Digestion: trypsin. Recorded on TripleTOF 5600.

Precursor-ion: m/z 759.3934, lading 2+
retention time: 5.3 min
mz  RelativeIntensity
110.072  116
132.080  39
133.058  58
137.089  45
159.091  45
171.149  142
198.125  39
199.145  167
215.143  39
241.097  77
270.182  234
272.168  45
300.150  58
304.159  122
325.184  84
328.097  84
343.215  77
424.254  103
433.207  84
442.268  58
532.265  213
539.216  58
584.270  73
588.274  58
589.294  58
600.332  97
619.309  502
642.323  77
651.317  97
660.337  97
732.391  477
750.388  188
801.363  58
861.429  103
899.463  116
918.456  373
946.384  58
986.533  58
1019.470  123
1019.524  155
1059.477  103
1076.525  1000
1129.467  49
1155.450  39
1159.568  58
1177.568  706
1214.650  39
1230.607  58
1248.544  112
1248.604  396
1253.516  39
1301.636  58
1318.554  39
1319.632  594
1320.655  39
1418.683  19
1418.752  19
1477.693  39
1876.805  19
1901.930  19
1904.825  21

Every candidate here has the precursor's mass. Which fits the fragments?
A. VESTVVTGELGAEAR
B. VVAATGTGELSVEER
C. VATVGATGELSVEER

B; VVAATGTGELSVEER.

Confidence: 99%
Annotated peaks: {"y2 +ER": 304.159, "y3 +E": 433.207, "y4 +V": 532.265, "y5 +S": 619.309, "y6 +L": 732.391, "y7 +E": 861.429, "y8 +G": 918.456, "y10 +GT": 1076.525, "y11 +T": 1177.568, "y11^2": 589.294, "y12 +A": 1248.604, "y13 +A": 1319.632, "y13^2": 660.337, "b2 +VV": 199.145, "b3 +A": 270.182, "b5 +AT": 442.268, "b7 +GT": 600.332, "b11": 986.533, "b13 +VE": 1214.650, "y10-NH3": 1059.477, "y11-H2O": 1159.568, "y12-H2O": 1230.607, "y13-H2O": 1301.636, "y13-H2O^2": 651.317, "b5-H2O": 424.254, "a2": 171.149, "prec-H2O^2": 750.388}